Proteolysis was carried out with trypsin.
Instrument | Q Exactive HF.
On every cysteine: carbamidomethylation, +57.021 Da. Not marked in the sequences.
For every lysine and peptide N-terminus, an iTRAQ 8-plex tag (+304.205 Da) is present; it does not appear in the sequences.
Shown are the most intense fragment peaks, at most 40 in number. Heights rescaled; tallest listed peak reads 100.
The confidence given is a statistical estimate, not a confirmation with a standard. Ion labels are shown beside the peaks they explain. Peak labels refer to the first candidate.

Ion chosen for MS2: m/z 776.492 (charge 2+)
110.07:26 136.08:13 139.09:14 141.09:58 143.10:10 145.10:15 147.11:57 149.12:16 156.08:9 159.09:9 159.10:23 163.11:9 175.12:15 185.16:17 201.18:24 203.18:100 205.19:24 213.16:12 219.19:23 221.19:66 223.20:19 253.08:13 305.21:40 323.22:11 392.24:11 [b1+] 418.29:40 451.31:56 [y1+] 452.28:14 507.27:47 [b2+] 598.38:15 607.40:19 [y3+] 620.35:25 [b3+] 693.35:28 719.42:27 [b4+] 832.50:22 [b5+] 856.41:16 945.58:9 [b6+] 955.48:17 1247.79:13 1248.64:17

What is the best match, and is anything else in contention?
SDIVLLGVK
Posterior probability: 0.90

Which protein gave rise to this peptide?
Xanthine dehydrogenase (C7M84_013571, A0A3R7NW33), residues 1032 to 1040.

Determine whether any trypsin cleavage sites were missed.
Missed cleavages: none.